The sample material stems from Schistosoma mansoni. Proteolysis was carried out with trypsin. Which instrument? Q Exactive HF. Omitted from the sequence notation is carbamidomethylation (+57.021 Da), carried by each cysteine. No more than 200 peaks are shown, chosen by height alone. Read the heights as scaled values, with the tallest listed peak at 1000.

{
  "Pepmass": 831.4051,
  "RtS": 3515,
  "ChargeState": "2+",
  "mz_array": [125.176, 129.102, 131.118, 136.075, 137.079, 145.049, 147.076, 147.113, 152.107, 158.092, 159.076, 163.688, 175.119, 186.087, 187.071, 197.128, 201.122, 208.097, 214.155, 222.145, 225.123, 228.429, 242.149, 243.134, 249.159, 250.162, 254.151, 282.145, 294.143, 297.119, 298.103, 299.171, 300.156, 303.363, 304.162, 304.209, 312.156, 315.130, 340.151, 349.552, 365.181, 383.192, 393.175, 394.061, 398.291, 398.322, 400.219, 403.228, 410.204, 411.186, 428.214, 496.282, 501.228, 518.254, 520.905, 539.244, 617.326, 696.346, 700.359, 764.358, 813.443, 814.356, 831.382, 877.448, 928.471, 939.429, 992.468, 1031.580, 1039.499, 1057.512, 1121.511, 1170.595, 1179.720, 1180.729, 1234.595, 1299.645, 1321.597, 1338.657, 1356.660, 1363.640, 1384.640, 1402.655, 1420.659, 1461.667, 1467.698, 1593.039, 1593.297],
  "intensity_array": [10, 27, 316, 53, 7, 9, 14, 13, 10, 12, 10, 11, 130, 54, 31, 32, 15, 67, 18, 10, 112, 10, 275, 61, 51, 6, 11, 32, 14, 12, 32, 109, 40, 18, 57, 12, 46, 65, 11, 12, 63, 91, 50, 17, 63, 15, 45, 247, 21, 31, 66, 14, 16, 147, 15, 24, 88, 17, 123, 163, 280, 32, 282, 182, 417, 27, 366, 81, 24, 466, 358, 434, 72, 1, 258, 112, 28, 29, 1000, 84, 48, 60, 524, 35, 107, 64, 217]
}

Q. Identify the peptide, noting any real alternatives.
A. LQGELEDLM[Oxidation]VDVER
Assignment confidence: 0.99

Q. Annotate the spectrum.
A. 158.092 -> y1-NH3; 175.119 -> y1; 214.155 -> a2; 225.123 -> b2-NH3; 242.149 -> b2; 282.145 -> b3-NH3; 297.119 -> internal-QGE-H2O; 299.171 -> b3; 300.156 -> internal-GEL; 304.162 -> y2; 315.130 -> internal-QGE; 400.219 -> a4; 403.228 -> y3; 410.204 -> b4-H2O; 411.186 -> b4-NH3; 428.214 -> b4; 501.228 -> y4-NH3; 518.254 -> y4; 617.326 -> y5; 700.359 -> y6-CH4SO; 764.358 -> y6; 813.443 -> y7-CH4SO; 877.448 -> y7; 928.471 -> y8-CH4SO; 992.468 -> y8; 1057.512 -> y9-CH4SO; 1121.511 -> y9; 1170.595 -> y10-CH4SO; 1234.595 -> y10; 1299.645 -> y11-CH4SO; 1356.660 -> y12-CH4SO; 1363.640 -> y11; 1402.655 -> y12-H2O; 1420.659 -> y12